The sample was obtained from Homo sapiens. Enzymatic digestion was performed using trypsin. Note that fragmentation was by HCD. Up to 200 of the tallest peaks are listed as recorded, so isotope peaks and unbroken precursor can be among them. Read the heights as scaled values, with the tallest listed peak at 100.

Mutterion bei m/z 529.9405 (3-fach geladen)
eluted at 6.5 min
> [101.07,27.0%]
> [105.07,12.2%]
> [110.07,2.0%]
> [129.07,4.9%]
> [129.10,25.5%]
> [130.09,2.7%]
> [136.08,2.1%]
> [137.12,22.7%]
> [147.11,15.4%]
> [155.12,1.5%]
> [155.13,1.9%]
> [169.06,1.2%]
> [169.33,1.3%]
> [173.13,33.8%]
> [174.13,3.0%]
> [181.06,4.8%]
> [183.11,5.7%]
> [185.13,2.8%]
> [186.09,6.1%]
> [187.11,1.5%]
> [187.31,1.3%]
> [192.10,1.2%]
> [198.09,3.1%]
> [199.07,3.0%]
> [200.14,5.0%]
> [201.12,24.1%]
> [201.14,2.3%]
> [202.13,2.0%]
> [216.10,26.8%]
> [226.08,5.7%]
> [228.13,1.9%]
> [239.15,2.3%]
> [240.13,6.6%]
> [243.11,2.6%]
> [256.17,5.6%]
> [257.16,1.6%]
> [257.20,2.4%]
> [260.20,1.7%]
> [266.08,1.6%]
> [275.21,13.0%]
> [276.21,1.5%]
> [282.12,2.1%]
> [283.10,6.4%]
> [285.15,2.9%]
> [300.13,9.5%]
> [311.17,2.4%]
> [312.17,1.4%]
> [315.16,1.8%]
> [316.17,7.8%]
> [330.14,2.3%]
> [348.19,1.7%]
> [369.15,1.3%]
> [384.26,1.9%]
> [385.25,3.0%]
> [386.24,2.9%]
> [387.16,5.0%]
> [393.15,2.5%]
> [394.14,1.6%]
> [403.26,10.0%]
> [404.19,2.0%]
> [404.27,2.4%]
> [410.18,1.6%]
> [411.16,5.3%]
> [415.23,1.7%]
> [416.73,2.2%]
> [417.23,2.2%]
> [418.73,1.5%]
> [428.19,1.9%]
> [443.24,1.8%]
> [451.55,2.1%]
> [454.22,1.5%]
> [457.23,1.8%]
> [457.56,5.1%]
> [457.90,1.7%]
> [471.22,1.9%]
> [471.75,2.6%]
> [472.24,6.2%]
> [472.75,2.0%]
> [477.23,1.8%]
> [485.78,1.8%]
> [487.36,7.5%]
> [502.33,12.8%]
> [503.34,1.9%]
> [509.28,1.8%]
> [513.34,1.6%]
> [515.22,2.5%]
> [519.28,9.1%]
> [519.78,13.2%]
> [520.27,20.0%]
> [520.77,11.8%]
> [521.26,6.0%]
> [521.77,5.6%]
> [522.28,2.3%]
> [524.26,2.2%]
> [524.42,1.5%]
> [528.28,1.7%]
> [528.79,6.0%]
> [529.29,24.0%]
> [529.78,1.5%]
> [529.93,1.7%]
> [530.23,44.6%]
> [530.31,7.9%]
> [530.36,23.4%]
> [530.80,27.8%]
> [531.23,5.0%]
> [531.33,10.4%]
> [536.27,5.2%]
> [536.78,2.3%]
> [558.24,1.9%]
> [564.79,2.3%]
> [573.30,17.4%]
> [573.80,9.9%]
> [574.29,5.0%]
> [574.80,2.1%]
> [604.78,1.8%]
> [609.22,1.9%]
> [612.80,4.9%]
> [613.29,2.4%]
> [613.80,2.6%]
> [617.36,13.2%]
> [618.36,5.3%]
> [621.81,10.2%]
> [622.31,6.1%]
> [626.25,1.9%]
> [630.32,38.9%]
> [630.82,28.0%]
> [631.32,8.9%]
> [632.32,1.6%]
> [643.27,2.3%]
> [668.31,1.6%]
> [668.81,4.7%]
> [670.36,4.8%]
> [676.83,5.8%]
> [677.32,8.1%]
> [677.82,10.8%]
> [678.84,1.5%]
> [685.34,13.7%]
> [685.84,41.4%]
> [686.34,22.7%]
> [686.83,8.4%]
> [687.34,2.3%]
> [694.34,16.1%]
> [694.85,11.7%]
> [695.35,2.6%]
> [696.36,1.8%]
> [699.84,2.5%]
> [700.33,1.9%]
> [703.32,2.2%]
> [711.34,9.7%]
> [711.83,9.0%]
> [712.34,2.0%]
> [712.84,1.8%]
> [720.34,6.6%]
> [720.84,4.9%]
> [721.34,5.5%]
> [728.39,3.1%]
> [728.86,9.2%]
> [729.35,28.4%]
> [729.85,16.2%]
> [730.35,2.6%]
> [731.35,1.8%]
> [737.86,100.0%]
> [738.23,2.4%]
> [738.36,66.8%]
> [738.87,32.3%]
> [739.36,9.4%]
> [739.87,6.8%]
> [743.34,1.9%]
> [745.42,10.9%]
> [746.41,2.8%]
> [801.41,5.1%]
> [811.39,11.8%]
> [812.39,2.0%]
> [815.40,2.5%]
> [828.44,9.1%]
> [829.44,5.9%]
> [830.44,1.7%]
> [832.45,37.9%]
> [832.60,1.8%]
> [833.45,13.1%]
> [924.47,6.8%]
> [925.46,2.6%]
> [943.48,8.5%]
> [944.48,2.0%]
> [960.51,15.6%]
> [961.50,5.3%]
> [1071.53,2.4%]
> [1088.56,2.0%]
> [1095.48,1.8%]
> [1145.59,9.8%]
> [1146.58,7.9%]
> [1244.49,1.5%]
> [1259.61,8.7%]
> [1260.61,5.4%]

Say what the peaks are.
737.86 = y13(2+) | 738.36 = y13(2+) iso1 | 685.84 = y12-NH3(2+) | 630.32 = y11(2+) | 832.45 = y7 | 173.13 = a2 | 738.87 = y13(2+) iso2 | 729.35 = y13-NH3(2+) | 630.82 = y11(2+) iso1 | 101.07 = Imm-Q | 216.10 = internal SQ | 129.10 = y1-H2O | 201.12 = b2 | 686.34 = y12-NH3(2+) iso1 | 573.30 = y10(2+) | 729.85 = y13-NH3(2+) iso1 | 694.34 = y12(2+) | 960.51 = y8 | 147.11 = y1 | 685.34 = y12-H2O(2+) | 617.36 = y5 | 833.45 = y7 iso1 | 275.21 = y2 | 502.33 = y4 | 694.85 = y12(2+) iso1 | 745.42 = y6 | 621.81 = y11-NH3(2+) | 403.26 = y3 | 573.80 = y10(2+) iso1 | 1145.59 = y10 | 300.13 = internal QNG | 739.36 = y13(2+) iso3 | 728.86 = y13-H2O(2+) | 631.32 = y11(2+) iso2 | 1259.61 = y11 | 943.48 = y8-NH3 | 686.83 = y12-NH3(2+) iso2 | 472.24 = y8-NH3(2+) | 622.31 = y11-NH3(2+) iso1 | 186.09 = internal GQ | 183.11 = b2-H2O | 1260.61 = y11 iso1 | 961.50 = y8 iso1 | 618.36 = y5 iso1 | 536.27 = y9-NH3(2+) | 574.29 = y10(2+) iso2 | 200.14 = internal VQ-CO | 387.16 = internal SQNG | 728.39 = y6-NH3 | 198.09 = internal SQ-H2O | 174.13 = a2 iso1 | 385.25 = y3-H2O | 386.24 = y3-NH3 | 130.09 = y1-NH3 | 695.35 = y12(2+) iso2 | 471.75 = y8-H2O(2+) | 730.35 = y13-NH3(2+) iso2 | 243.11 = internal QN | 404.27 = y3 iso1 | 257.20 = y2-H2O | 311.17 = b3-H2O | 1071.53 = y9-NH3 | 564.79 = y10-NH3(2+) | 687.34 = y12-NH3(2+) iso3 | 536.78 = y9-NH3(2+) iso1 | 330.14 = internal SQN | 417.23 = y7(2+) iso1 | 416.73 = y7(2+) | 524.26 = prec-NH3(3+) | 574.80 = y10(2+) iso3 | 202.13 = b2 iso1 | 1088.56 = y9 | 944.48 = y8-NH3 iso1 | 472.75 = y8-NH3(2+) iso1 | 503.34 = y4 iso1 | 471.22 = internal QDVQ | 228.13 = internal VQ | 428.19 = internal QNGQ | 257.16 = internal QK | 276.21 = y2 iso1

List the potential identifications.
ISQNGQQSQDVQKK - near certain, 99%

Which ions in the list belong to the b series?
b2.